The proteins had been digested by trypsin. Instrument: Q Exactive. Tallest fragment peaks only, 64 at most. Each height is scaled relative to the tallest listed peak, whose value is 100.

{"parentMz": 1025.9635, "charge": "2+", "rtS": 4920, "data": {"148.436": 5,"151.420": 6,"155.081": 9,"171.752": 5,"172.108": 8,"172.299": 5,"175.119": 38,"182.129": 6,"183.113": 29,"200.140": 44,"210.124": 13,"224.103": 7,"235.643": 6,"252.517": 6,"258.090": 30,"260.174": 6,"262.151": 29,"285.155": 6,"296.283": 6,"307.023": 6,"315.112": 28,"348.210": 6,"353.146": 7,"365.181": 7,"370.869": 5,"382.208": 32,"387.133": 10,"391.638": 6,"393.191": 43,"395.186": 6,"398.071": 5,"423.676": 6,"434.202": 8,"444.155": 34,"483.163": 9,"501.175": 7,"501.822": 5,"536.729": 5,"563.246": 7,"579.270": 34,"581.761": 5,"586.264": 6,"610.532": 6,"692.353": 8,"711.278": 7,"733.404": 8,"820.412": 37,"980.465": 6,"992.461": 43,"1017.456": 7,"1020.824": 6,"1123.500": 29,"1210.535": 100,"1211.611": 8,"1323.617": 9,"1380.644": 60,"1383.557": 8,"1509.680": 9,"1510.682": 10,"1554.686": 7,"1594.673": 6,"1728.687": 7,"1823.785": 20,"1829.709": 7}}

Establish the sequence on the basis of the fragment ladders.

Neutral mass 2049.912 Da (precursor m/z 1025.9635, 2+).

With water plus a proton (19.018) as the starting point, the y ladder from the C-terminus reads:
y1 175.119: +156.101 = R
y2 262.151: +87.032 = S
y3 393.191: +131.040 = M
y4 579.270: +186.079 = W
y5 692.353: +113.083 = L/I
y6 820.412: +128.059 = Q
y8 992.461: +172.049 = possibly D + G (order not shown)
y9 1123.500: +131.039 = M
y10 1210.535: +87.035 = S
y11 1323.617: +113.082 = L/I
y12 1380.644: +57.027 = G
y13 1509.680: +129.036 = E
y ion 1823.785: +314.105 = residues not identified by this step
MH+ - last y ion: 227.13 = possibly A + R, or L/I + N, or Q + V (order not shown)

b ladder (N-terminus first), start = proton (1.007):
b ion 285.155: +284.148 = possibly Q + R (order not shown)
b ion 382.208: +97.053 = P

Across the two ladders, b 285.155 to the complement of y 1823.785: 57.01 = G
Across the two ladders, b 382.208 to the complement of y 1509.680: 160.04 = C(+57.02)

Sequence with mass gaps: [gap 227.13]GPC(cam)EGLSM[gap 172.049]QLWMSR. Each L may be isoleucine.

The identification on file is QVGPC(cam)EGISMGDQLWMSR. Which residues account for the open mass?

227.13: QV, 227.127 by calculation
172.049: GD, 172.048 by calculation
Whole peptide: calculated 2049.907 Da, measured 2049.912.

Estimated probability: 99%
Peak assignments: 155.08 -> int GP, 175.12 -> y1, 200.14 -> a2, 210.12 -> b2-H2O, 258.09 -> int PC(cam), 262.15 -> y2, 285.16 -> b3, 315.11 -> int GPC(cam), 365.18 -> b4-NH3, 382.21 -> b4, 387.13 -> int PC(cam)E, 393.19 -> y3, 444.16 -> int GPC(cam)E, 579.27 -> y4, 692.35 -> y5, 711.28 -> b7-NH3, 820.41 -> y6, 992.46 -> y8, 1017.46 -> precursor-NH3++, 1123.50 -> y9, 1210.54 -> y10, 1323.62 -> y11, 1380.64 -> y12, 1509.68 -> y13, 1510.68 -> y13 M+1, 1823.79 -> y16